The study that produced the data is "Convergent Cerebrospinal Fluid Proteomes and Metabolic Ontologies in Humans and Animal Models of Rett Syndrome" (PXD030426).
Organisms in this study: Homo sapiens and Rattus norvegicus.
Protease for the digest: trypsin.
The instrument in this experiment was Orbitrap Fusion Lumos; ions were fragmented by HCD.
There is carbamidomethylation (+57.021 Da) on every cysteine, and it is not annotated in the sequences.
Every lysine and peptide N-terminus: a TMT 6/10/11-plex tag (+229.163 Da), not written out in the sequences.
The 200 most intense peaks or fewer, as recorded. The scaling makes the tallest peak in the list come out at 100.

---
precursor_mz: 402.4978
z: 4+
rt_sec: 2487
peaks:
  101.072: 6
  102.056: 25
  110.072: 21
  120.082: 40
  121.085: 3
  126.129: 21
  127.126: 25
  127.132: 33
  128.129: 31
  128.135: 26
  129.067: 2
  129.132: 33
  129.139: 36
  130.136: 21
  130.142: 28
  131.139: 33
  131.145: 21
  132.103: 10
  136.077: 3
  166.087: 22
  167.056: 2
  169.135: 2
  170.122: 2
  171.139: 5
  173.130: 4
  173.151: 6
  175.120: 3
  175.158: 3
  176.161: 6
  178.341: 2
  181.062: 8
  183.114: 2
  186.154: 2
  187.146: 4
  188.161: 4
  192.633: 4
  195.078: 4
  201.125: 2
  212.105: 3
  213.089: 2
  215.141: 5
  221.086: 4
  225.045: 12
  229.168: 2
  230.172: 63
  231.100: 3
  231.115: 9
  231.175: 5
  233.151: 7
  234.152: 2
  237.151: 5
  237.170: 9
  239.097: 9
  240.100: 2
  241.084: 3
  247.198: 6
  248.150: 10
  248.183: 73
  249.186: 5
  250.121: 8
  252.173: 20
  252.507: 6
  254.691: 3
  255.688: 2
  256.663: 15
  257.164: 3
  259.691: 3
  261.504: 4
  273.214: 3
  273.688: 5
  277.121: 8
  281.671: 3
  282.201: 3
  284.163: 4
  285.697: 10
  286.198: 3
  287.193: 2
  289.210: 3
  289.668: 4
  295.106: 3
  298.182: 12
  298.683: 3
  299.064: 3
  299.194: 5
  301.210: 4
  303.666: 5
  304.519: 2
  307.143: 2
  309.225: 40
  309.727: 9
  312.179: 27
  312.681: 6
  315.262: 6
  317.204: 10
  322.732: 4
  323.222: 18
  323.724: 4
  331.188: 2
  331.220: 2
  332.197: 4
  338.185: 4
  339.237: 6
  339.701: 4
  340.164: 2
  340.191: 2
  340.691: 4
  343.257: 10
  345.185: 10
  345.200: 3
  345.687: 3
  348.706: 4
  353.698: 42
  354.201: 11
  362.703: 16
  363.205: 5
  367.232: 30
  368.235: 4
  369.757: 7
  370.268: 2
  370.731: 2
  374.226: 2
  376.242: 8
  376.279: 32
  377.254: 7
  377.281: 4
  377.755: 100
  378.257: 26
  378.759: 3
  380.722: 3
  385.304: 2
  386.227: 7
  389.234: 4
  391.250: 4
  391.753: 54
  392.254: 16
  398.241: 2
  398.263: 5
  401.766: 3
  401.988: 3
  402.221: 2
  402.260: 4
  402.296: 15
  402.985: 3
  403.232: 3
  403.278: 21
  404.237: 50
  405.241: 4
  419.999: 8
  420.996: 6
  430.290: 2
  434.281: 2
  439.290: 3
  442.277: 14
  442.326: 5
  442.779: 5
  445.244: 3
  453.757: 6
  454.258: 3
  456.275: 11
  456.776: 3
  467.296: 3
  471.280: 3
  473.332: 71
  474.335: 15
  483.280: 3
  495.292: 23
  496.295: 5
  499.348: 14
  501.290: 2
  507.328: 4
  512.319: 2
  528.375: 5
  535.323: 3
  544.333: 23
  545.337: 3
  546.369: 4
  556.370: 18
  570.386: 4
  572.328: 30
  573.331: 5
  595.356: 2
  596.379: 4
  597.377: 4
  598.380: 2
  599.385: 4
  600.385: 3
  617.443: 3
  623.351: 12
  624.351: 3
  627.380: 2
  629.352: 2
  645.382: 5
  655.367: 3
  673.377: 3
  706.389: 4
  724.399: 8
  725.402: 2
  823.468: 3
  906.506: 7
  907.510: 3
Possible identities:
* HQQTVTIPPK (confidence 0.99)
Modified residues: only the fixed ones; Formula: C67[13C]8H125N17[15N]2O19; Intensity explained: 40%; Bonds covered: 8 of 9; Source protein: Complement C3 (C3, P01024); Position in protein: 882-891; Species: Homo sapiens; Observed mass: 1605.962 Da
What each peak is:
y2	473.332
cleaved tag	230.172
b4-18^2+	353.698
reporter ion	129.139
reporter ion	131.139
reporter ion	129.132
reporter ion	127.132
y1	376.279
reporter ion	128.129
b1	367.232
reporter ion	130.142
b3^2+	312.179
reporter ion	128.135
reporter ion	127.126
b2	495.292
reporter ion	130.136
reporter ion	126.129
Imm-H	110.072
reporter ion	131.145
b4^2+	362.703
y2 isotope	474.335
b3	623.351
b4-18^2+ isotope	354.201
y3^2+	285.697
b2^2+	248.150
y2^2+	237.170
b4	724.399
b6-18	906.506
Imm-Q	101.072
b6-18^2+	453.757
b3^2+ isotope	312.681
a1	339.237
b3-17^2+	303.666
b4^2+ isotope	363.205
b2 isotope	496.295
cleaved tag isotope	231.175
y1 isotope	377.281
y3	570.386
b4-18	706.389
b1 isotope	368.235
b3 isotope	624.351
b6-18^2+ isotope	454.258
a2	467.296
b6-18 isotope	907.510
b5	823.468
y3^2+ isotope	286.198
a3	595.356
b4 isotope	725.402
parent-17^4+	398.241